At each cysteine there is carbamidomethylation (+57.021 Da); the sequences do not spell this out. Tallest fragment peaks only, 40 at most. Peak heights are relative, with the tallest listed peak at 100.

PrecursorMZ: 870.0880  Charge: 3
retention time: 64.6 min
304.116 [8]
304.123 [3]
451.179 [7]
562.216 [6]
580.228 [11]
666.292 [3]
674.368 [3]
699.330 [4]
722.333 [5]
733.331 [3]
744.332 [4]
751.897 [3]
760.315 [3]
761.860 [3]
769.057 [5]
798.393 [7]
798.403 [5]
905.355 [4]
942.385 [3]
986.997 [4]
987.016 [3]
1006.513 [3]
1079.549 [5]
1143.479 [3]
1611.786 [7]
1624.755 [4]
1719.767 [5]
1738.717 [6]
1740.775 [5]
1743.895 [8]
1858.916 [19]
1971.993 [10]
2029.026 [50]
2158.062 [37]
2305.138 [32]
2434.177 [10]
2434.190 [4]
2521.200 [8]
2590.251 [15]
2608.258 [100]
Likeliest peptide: SSEFEGLDLEAGHFTEGKEPTTVK, probability 0.90
Chemical formula: C114H174N28O42
Explained intensity: 51%
Cleavages seen: 9 of 23
Cleavage: one end was not made by the enzyme
Residues the ladder does not order: L9-K18, E19-K24
What each peak is:
m/z 304.12: b3
m/z 451.18: b4
m/z 562.22: b5-H2O
m/z 580.23: b5
m/z 674.37: y6
m/z 1006.51: y19-NH3++
m/z 1079.55: y20++
m/z 1743.90: y16
m/z 1858.92: y17
m/z 1971.99: y18
m/z 2029.03: y19
m/z 2158.06: y20
m/z 2305.14: y21
m/z 2434.18: y22
m/z 2521.20: y23

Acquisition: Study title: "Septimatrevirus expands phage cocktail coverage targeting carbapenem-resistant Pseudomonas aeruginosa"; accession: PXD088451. The peptides come from proteins digested with trypsin. Run on timsTOF HT.